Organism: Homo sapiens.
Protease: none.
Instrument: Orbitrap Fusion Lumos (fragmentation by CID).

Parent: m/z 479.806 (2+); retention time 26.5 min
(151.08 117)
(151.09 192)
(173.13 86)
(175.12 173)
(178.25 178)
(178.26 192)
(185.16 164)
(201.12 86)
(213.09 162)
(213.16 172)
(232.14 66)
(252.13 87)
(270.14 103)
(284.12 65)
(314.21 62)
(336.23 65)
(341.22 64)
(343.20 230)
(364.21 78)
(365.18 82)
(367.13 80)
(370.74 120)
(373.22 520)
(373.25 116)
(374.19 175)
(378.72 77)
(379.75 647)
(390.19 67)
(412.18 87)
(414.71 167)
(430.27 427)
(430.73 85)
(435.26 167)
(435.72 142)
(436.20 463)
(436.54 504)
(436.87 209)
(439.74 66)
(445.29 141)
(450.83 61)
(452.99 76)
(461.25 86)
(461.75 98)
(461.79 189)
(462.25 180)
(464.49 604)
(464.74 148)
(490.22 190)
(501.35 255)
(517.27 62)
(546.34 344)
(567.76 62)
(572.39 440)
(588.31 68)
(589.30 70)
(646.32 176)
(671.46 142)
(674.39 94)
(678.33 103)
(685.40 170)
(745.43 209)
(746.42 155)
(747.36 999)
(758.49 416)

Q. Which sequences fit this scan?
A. VTSVAKVVR [secure]

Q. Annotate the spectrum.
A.
ion	m/z
a2	173.13
y1	175.12
b2	201.12
b3-H2O	270.14
y6++	336.23
y7-H2O++	370.74
y3	373.25
y7++	379.75
y8++	430.27
y4	501.35
y5	572.39
y6	671.46
y7	758.49

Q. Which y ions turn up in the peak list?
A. y1, y3, y4, y5, y6, y7 and y8.

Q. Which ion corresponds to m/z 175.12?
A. That's y1 at m/z 175.12, in other words the last residue (R), charge 1+.